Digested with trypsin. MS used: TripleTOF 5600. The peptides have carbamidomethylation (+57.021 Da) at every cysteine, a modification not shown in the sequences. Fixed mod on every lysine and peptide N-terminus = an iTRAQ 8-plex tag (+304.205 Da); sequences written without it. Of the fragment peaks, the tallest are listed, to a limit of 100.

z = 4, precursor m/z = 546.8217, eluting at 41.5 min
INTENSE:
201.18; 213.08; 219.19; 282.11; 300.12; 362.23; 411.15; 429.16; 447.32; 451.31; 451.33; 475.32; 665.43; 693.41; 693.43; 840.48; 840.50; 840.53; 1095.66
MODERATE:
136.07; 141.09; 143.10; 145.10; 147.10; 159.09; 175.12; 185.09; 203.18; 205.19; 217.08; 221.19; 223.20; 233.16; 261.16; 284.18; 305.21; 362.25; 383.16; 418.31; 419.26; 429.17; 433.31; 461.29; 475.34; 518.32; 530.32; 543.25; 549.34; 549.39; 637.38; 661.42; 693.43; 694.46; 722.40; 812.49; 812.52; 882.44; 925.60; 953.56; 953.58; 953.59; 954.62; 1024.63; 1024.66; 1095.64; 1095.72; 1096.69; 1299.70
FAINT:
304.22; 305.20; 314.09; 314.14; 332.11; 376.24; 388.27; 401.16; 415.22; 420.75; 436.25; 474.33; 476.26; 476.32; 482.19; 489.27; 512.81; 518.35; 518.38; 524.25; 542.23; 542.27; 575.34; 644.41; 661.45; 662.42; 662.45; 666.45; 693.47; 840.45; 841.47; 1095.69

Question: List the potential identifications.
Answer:
1. GIAFFIAAPDSEIPK	firm, 99%

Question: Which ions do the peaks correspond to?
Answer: 282.11: int PDS-H2O, 300.12: int PDS, 305.21: intact tag, 332.11: int DSE, 362.23: b1, 433.31: y1-H2O, 447.32: a2, 451.31: y1, 475.32: b2, 661.45: y3, 665.43: a4, 693.43: b4, 812.49: a5, 840.48: b5, 953.58: b6, 1024.63: b7, 1095.64: b8